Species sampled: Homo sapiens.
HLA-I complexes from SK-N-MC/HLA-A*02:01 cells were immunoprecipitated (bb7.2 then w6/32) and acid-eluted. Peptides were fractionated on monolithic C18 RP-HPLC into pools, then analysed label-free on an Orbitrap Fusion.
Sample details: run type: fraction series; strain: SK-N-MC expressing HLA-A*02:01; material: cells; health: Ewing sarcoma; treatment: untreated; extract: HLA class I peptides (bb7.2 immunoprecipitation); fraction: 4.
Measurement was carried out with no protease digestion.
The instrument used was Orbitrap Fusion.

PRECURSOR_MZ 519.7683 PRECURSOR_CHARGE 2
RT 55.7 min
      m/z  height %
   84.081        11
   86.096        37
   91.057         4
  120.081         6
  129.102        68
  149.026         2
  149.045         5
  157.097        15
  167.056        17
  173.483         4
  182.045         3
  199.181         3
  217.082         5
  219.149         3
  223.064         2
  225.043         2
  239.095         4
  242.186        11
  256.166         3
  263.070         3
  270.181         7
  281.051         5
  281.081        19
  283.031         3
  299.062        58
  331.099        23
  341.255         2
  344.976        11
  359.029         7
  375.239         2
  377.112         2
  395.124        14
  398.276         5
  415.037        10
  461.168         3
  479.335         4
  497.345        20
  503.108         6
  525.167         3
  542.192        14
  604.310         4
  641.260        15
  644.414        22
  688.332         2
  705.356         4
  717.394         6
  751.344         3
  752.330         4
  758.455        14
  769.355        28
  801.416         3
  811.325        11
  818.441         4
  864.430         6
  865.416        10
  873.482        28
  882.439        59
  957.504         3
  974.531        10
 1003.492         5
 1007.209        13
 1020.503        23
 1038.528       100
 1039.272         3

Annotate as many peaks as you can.
mz,ion
84.081,K-NH3 immonium
86.096,L/I immonium
120.081,F immonium
129.102,a2+
157.097,b2+
217.082,y2-CH4SO+
242.186,a3+
263.070,y2-H2O+
270.181,b3+
281.081,y2+
341.255,internal VIK
375.239,internal KVF
377.112,y3-H2O+
395.124,y3+
398.276,b4+
479.335,b5-H2O+
497.345,b5+
525.167,y4-NH3+
542.192,y4+
641.260,y5+
644.414,b6+
705.356,y6-CH4SO+
751.344,y6-H2O+
752.330,y6-NH3+
758.455,b7+
769.355,y6+
818.441,y7-CH4SO+
864.430,y7-H2O+
865.416,y7-NH3+
873.482,b8+
882.439,y7+
1038.528,precursor+

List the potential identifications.
GVIKVFNDM[Oxidation]
Confidence: near certain, 99%

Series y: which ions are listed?
y2, y3, y4, y5, y6 and y7.

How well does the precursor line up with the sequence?
A theoretical m/z of 519.7681 puts the error at +0.5 ppm.

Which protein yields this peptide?
Cofilin-1 (CFL1, P23528), residues 10 to 18.